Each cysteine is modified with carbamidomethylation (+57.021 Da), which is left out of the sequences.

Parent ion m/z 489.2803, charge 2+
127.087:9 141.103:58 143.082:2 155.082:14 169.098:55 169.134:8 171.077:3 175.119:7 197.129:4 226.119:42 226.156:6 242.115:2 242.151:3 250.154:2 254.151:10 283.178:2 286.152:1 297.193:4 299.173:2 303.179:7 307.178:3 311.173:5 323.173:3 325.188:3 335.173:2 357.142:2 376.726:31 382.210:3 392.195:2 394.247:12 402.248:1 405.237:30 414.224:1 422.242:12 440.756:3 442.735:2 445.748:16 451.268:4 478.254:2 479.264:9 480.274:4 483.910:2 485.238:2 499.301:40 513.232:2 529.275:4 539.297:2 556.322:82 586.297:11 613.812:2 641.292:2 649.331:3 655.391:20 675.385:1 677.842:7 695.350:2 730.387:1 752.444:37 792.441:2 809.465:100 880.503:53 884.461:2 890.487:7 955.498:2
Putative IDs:
1) PAGPVGPVGAR | 99%
Modifications: none
Calculated mass: 976.5454 Da
Explained intensity: 86%
Bond coverage: 9 of 10
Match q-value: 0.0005
Organism: Homo sapiens
Specificity: one end was not made by the enzyme
Order not fixed by the main ion series: G9-A10
Peaks accounted for:
m/z 809.47: y9
m/z 556.32: y6
m/z 141.10: a2
m/z 169.10: b2
m/z 880.50: y10
m/z 226.12: b3
m/z 499.30: y5
m/z 752.44: y8
m/z 376.73: y8²⁺
m/z 405.24: y9²⁺
m/z 655.39: y7
m/z 155.08: int GP
m/z 422.24: b5
m/z 394.25: a5
m/z 254.15: int GPV
m/z 127.09: int GP-CO
m/z 479.26: b6
m/z 169.13: int PV-CO
m/z 303.18: y3
m/z 175.12: y1
m/z 311.17: int GPVG
m/z 480.27: prec-H2O²⁺
m/z 197.13: int PV
m/z 451.27: a6
m/z 323.17: b4
m/z 440.76: y10²⁺
m/z 325.19: int AGPV
m/z 539.30: y6-NH3
m/z 792.44: y9-NH3
m/z 250.15: y5²⁺
m/z 286.15: y3-NH3
m/z 402.25: y4
m/z 675.39: b8

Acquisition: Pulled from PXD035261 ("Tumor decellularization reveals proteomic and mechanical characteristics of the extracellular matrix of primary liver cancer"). The biological source of the sample is Homo sapiens. Proteolysis was carried out with trypsin. Recorded with HCD fragmentation (instrument: Orbitrap Fusion Lumos).